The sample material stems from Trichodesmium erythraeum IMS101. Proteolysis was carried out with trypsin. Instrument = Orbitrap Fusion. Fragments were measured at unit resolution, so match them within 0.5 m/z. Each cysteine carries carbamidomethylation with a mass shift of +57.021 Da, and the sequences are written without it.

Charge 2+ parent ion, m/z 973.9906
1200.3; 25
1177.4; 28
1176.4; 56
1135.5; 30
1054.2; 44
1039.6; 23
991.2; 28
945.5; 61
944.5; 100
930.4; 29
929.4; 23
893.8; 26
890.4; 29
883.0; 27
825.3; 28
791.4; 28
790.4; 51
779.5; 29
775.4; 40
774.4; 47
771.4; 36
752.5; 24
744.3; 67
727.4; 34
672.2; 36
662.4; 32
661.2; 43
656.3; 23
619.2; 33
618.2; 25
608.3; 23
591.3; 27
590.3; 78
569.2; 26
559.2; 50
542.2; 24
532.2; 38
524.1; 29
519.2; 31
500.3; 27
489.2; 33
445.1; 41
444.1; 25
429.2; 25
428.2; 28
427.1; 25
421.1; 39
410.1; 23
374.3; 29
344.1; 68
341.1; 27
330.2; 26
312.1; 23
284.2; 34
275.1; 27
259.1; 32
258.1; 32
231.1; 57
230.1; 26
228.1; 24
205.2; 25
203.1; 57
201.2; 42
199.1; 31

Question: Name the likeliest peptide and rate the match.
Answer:
- TETPMDTNIGIIATDVQK, probability 99%

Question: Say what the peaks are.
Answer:
ion	m/z
a(2)	203.1
b(2)	231.1
y(2)	275.1
y(3)	374.3
y(4)	489.2
a(5)	532.2
b(5)-H2O	542.2
y(5)	590.3
y(5) M+1	591.3
y(6)	661.2
y(7)	774.4
b(8)	890.4
y(9)	944.5
y(9) M+1	945.5
y(10)-H2O	1039.6